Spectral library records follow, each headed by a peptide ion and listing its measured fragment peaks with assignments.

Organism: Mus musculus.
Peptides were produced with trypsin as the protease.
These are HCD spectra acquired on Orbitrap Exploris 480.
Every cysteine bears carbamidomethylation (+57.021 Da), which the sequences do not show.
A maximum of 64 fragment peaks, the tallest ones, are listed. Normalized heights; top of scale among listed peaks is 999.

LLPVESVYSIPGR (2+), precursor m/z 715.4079
[602.321, 999] y(11) 2+
[1007.517, 968] y(9)
[692.374, 818] y(6)
[1203.637, 690] y(11)
[169.134, 633] PV-CO internal
[878.474, 579] y(8)
[329.193, 494] y(3)
[136.076, 476] immonium Y
[197.128, 426] PV internal
[326.172, 387] PVE internal
[199.181, 376] a(2)
[529.310, 251] y(5)
[791.443, 233] y(7)
[1106.582, 209] y(10)
[494.261, 182]
[413.205, 150] PVES internal
[227.175, 145] b(2)
[1046.573, 134]
[442.279, 121] y(4)
[395.193, 112]
[945.524, 101]
[512.271, 87] PVESV internal
[717.418, 82]
[593.317, 79] y(11)-H2O 2+
[1205.616, 77]
[1044.526, 68]
[185.129, 65]
[675.339, 65] PVESVY internal
[320.125, 63]
[120.081, 63]
[1043.530, 61]
[1002.461, 60]
[857.443, 59]
[175.119, 59] y(1)
[221.092, 59]
[658.862, 58] y(12) 2+
[129.103, 57]
[700.356, 57]
[699.354, 57]
[201.124, 55] SI internal
[1244.622, 55]
[185.092, 55]
[698.347, 55]
[989.507, 53] y(9)-H2O
[205.098, 52]
[376.220, 52]
[1266.662, 50]
[298.177, 47] SIP internal
[312.169, 46] y(3)-NH3
[188.071, 46]
[157.097, 46]
[830.495, 46]
[147.113, 45]
[1132.501, 45]
[1131.512, 44]
[111.948, 42]
[762.367, 41]
[211.145, 40] LP internal
[384.224, 40]
[901.512, 39] b(8)
[173.129, 39] SI-CO internal
[324.228, 37] b(3)
[159.092, 36]
[744.361, 35]
Estimated confidence: 99%

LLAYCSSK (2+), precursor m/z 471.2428
[715.308, 999] y(6)
[199.181, 690] a(2)
[828.391, 285] y(7)
[129.102, 248] y(1)-H2O
[644.270, 205] y(5)
[227.176, 199] b(2)
[481.208, 161] y(4)
[110.071, 134]
[147.113, 126] y(1)
[175.119, 107]
[226.119, 105]
[581.331, 99]
[321.178, 97] y(3)
[136.076, 95] immonium Y
[231.062, 87]
[580.326, 86]
[710.375, 86]
[325.188, 82]
[120.081, 80]
[410.223, 77]
[143.118, 76]
[409.218, 69]
[657.403, 66]
[598.394, 62]
[130.086, 60] y(1)-NH3
[133.043, 58] immonium C(cam)
[272.172, 56]
[579.332, 54]
[246.181, 54]
[171.113, 54]
[773.424, 53]
[185.056, 51]
[637.374, 46]
[147.077, 46] SS-CO internal
[395.138, 45] AYC internal
[288.203, 45]
[645.254, 45]
[673.377, 44]
[517.310, 44]
[234.146, 42] y(2)
[713.417, 41]
[235.108, 40] AY internal
[203.066, 40]
[574.331, 39]
[709.373, 37]
[766.418, 35]
[158.045, 34]
[656.384, 32]
[772.424, 32]
[171.149, 30]
[157.133, 29]
[228.176, 29]
[260.197, 29]
[606.296, 29]
[175.071, 28] SS internal
[130.050, 28]
[633.371, 28]
[810.398, 26]
[859.401, 26]
[284.126, 26]
[532.327, 25]
[301.129, 25]
[207.113, 25] AY-CO internal
[141.102, 25]
Estimated confidence: 99%

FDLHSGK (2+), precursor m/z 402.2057
[120.081, 999] immonium F
[656.336, 429] y(6)
[129.102, 239] y(1)-H2O
[541.310, 216] y(5)
[691.362, 194]
[428.226, 172] y(4)
[110.071, 161] immonium H
[244.166, 156]
[291.167, 148] y(3)
[235.108, 148] a(2)
[147.113, 123] y(1)
[263.103, 123] b(2)
[175.119, 114]
[590.315, 105]
[271.159, 86] y(5) 2+
[187.144, 76]
[217.099, 75]
[366.178, 75] DLH internal
[173.129, 66]
[130.086, 65] y(1)-NH3
[638.324, 65] y(6)-H2O
[311.146, 64]
[477.228, 64]
[251.152, 59] LH internal
[393.667, 59]
[328.673, 59] y(6) 2+
[410.218, 52] y(4)-H2O
[201.124, 47]
[395.953, 46]
[225.099, 46] HS internal
[136.076, 44]
[215.139, 43]
[689.401, 41]
[602.386, 40]
[453.210, 35] DLHS internal
[376.182, 33]
[662.281, 32]
[199.181, 32]
[204.134, 32] y(2)
[523.299, 31] y(5)-H2O
[576.334, 31]
[394.176, 30]
[393.199, 30] p-H2O 2+
[639.315, 29] y(6)-NH3
[338.183, 29] LHS internal
[395.812, 28]
[191.119, 28]
[454.437, 28]
[143.118, 27]
[444.283, 26]
[396.097, 24]
[675.304, 24]
[485.250, 23] a(4)
[513.251, 23] b(4)
[133.061, 22]
[183.113, 22]
[157.133, 22]
[142.122, 21]
[244.135, 21]
[359.492, 19]
[621.294, 19]
[312.177, 18]
[112.088, 18]
[575.315, 18]
Estimated confidence: 99%

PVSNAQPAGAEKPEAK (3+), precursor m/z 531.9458
[129.102, 999] y(1)-H2O
[997.531, 687] y(10)
[522.272, 565]
[169.134, 500] a(2)
[829.438, 482] y(8)
[704.348, 449]
[499.269, 411] y(10) 2+
[147.113, 409] y(1)
[483.772, 370]
[597.299, 367] b(6)
[474.245, 323]
[416.724, 303]
[209.104, 279]
[110.071, 275]
[276.156, 264]
[130.086, 223] y(1)-NH3
[197.129, 199] b(2)
[900.479, 198] y(9)
[474.738, 185]
[523.748, 181]
[486.267, 180]
[965.472, 179]
[523.252, 178]
[444.247, 177] y(4)
[699.354, 172] y(14) 2+
[790.402, 169]
[273.120, 158] SNA internal
[258.144, 155]
[218.150, 151] y(2)
[589.323, 146]
[398.206, 146] b(4)
[853.493, 145]
[554.294, 142] y(11)-H2O 2+
[469.239, 131] b(5)
[226.118, 130] PAG internal
[689.381, 119]
[483.238, 113]
[202.082, 112]
[240.133, 111]
[554.787, 110] y(11)-NH3 2+
[949.382, 109]
[595.341, 109]
[489.739, 105]
[175.119, 101]
[299.153, 100]
[787.350, 100]
[658.302, 98]
[740.396, 97]
[273.064, 94]
[545.220, 93]
[284.162, 87] b(3)
[515.241, 86]
[763.349, 84]
[683.344, 83]
[832.438, 82]
[290.146, 80]
[415.222, 79] y(8) 2+
[185.055, 78]
[408.208, 78]
[234.145, 76]
[387.187, 75]
[141.102, 74]
[692.364, 74]
[235.124, 73]
Estimated confidence: 99%